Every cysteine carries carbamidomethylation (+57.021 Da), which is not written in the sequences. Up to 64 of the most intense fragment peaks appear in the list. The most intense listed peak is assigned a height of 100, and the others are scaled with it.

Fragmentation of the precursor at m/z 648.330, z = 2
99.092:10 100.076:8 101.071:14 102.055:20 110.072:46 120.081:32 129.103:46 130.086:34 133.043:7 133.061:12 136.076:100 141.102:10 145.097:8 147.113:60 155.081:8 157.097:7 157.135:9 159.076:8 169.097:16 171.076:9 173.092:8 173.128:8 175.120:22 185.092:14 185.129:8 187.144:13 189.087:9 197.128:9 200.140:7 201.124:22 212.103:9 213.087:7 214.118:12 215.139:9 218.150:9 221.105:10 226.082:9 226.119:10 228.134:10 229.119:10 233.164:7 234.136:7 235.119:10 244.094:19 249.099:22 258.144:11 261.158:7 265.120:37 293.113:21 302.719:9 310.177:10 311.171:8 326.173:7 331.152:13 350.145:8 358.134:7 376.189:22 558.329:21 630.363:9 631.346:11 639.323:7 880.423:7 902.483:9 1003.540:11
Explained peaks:
101.071: imm. Q
102.055: imm. E
129.103: y(1)-H2O
130.086: y(1)-NH3
136.076: imm. Y
147.113: y(1)
258.144: y(2)-NH3
265.120: a(2)
293.113: b(2)
631.346: y(5)
639.323: precursor-H2O++
1003.540: y(9)
Possible identities:
* YETASLDQLQK | fairly confident, 90%
Modified residues: none | Formula: C56H90N14O21 | Calculated mass: 1294.6405 Da | Matched intensity: 38% | Bond coverage: 3 of 10 | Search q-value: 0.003 | Protein match: PRotein arginine MethylTransferase (prmt-9, O02325) | Protein positions: 442-452 | Protein's organism: Caenorhabditis elegans | Neutral mass: 1294.645 Da | Order not shown by the fragments: Y1-E2, T3-L6, D7-Q10

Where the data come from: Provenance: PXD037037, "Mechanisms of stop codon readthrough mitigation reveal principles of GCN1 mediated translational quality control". The study covers Caenorhabditis elegans and Homo sapiens. The digest was prepared with trypsin. Fragmentation by HCD; spectra measured on Q Exactive HF.